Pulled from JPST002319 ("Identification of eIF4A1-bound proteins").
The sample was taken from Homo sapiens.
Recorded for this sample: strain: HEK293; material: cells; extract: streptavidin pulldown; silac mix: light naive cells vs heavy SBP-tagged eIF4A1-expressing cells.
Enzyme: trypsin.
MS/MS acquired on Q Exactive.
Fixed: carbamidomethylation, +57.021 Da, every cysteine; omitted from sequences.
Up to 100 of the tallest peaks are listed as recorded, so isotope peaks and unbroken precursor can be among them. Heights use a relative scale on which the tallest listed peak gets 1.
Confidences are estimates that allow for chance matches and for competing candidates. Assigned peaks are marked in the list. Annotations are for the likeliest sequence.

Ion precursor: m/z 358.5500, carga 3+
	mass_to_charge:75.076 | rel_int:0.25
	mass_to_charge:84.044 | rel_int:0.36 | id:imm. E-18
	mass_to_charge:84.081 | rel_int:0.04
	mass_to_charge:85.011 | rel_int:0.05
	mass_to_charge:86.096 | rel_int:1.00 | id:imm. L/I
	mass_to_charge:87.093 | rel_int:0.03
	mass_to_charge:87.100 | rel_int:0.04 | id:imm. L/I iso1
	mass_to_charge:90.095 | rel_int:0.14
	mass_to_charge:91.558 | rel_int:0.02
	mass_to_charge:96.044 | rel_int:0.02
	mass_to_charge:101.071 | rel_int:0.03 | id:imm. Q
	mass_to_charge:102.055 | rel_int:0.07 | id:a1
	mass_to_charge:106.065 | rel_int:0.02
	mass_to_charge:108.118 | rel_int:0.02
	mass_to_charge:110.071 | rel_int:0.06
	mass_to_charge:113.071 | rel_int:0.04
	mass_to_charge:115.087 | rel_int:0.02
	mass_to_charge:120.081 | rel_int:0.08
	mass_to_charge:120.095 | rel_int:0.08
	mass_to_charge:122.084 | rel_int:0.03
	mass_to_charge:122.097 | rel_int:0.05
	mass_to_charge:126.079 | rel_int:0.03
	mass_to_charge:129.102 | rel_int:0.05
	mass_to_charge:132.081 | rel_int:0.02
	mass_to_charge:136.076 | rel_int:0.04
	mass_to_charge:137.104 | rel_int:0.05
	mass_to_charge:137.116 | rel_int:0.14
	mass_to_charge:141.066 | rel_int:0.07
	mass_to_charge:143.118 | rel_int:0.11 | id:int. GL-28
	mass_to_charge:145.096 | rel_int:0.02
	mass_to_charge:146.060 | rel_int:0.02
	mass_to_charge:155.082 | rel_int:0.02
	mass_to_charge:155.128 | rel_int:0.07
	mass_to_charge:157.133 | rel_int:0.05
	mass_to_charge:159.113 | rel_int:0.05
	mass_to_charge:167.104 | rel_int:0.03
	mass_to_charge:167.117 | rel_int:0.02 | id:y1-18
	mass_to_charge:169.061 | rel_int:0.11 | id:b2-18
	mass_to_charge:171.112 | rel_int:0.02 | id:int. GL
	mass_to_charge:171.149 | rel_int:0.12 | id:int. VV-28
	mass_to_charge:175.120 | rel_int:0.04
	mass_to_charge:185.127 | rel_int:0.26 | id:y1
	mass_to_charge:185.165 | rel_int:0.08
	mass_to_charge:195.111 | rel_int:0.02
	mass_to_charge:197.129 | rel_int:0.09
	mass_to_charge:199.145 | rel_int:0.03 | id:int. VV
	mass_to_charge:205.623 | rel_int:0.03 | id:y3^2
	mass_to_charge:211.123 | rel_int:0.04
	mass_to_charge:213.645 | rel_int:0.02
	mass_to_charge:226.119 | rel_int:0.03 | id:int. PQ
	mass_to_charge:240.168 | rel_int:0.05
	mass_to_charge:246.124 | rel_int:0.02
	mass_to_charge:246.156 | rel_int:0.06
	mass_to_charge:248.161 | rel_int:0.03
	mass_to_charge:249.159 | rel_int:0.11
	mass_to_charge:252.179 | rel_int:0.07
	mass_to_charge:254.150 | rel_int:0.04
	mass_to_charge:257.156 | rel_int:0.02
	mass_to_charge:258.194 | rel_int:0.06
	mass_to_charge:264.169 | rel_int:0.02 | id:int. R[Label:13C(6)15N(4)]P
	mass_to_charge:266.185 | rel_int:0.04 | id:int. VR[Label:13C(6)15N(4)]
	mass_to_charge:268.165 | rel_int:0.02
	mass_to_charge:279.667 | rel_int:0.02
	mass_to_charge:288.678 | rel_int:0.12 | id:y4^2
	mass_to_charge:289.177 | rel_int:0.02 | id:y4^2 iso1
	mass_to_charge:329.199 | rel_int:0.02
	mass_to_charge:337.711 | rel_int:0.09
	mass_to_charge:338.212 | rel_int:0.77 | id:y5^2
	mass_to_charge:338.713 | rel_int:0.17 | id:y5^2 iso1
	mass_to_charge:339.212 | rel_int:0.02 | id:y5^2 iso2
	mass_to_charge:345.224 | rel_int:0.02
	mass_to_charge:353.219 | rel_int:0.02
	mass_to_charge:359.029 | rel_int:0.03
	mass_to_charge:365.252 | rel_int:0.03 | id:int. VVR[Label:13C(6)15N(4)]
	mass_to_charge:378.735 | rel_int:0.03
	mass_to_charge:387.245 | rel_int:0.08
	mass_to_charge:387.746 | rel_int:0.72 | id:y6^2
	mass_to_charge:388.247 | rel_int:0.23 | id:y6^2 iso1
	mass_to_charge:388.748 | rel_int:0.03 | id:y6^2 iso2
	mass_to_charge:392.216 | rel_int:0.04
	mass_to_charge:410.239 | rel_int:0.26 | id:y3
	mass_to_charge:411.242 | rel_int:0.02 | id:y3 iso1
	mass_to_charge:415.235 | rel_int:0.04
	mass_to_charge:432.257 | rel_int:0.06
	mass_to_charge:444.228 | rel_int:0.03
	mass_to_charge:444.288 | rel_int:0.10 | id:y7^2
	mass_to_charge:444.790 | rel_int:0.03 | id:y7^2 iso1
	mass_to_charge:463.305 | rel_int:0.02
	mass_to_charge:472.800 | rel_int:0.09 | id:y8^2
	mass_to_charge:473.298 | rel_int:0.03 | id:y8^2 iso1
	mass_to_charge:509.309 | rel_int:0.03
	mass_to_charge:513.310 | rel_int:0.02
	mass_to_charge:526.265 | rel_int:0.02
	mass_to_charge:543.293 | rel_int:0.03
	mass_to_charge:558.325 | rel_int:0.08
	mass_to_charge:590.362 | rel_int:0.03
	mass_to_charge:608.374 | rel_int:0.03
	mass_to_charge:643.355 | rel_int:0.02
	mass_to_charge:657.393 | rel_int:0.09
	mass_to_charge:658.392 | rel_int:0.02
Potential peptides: {"EGLVVR[Label:13C(6)15N(4)]PQR[Label:13C(6)15N(4)]": "very strong, 99%"}
Chemical formula: C33[13C]12H80N8[15N]8O13 | Monoisotopic mass: 1072.6256 Da | Mass error: +2.4 ppm | Explained intensity: 61% | Source protein: Small ribosomal subunit protein mS26 (MRPS26, Q9BYN8) | Location: 194-202 | Protein's organism: Homo sapiens | Measured neutral mass: 1072.628 Da | Stretches of unproven order: P7-Q8